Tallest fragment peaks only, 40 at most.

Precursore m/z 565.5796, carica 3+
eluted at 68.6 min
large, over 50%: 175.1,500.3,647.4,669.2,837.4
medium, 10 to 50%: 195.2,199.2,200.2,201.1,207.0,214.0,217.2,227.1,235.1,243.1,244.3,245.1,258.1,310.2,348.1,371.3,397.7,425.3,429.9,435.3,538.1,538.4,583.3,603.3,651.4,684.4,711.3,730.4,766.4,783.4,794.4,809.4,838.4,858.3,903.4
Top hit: MLGHDDPAFM[Oxidation]ELM[Oxidation]R
Confidence: high, 99%
PTMs: oxidation on M10 and oxidation on M13
Monoisotopic mass: 1693.7262 Da
Intensity explained: 33%
Protein: Citrate synthase (AB1Y20_017497, A0AB34JKF2)
Labelled peaks: y1 = 175.1 | a2 = 217.2 | b2-H2O = 227.1 | y6²⁺ = 429.9 | y3 = 435.3 | b6 = 669.2 | y5 = 711.3 | b7 = 766.4 | b8 = 837.4 | b8 iso1 = 838.4 | y6 = 858.3

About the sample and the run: Sample species: Prymnesium parvum. Sample conditions: strain: 12B1; material: lyophilized cell pellet; extract: tryptic peptides (urea/SDS lysate). Proteolysis: trypsin. Instrument: Orbitrap Fusion (fragmentation by HCD). Low-resolution MS/MS; allow 0.5 m/z on fragment masses.